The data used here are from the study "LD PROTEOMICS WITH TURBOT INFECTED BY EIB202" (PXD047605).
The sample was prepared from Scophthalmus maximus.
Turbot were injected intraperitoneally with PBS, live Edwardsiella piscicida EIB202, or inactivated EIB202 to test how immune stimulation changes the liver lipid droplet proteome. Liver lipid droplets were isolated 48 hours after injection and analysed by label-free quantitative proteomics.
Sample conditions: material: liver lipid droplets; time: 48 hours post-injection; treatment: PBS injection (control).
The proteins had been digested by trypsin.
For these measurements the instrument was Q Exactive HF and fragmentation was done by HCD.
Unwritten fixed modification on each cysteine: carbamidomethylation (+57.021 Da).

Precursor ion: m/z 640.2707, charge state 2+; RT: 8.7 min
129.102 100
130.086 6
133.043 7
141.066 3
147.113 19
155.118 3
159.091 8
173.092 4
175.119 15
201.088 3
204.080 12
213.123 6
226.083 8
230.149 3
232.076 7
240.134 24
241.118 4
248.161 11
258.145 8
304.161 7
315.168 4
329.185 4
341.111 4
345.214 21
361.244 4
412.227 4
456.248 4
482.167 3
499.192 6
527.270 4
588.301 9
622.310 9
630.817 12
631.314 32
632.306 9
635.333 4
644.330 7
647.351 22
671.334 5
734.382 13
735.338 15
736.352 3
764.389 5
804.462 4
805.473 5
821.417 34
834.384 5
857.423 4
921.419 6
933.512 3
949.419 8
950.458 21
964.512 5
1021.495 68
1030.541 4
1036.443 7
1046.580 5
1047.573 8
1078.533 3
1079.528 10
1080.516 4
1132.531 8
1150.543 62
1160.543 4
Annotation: 147.113 y1, 248.161 y2, 345.214 y3, 588.301 y5, 735.338 y6, 921.419 y7, 1036.443 y8, 129.102 y1-H2O, 130.086 y1-NH3, 230.149 y2-H2O, 456.248 y4-NH3, 671.334 y6-CH4SO, 857.423 y7-CH4SO, 226.083 b2-H2O, 341.111 b3-H2O, 159.091 immonium W
Leading candidate: ENDWM[Oxidation]DQPTK (0.90)
Molecular formula: C53H78N14O21S
Explained intensity: 31%
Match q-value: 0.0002
Measured neutral mass: 1278.527 Da
Probable second peptide in the scan: KEAESSPFVER, charge 2, m/z 639.82; its peaks: 175.119 y1, 258.145 b2, 304.161 y2, 329.185 b3, 647.351 y5, 734.382 y6, 821.417 y7, 950.458 y8, 1021.495 y9, 1150.543 y10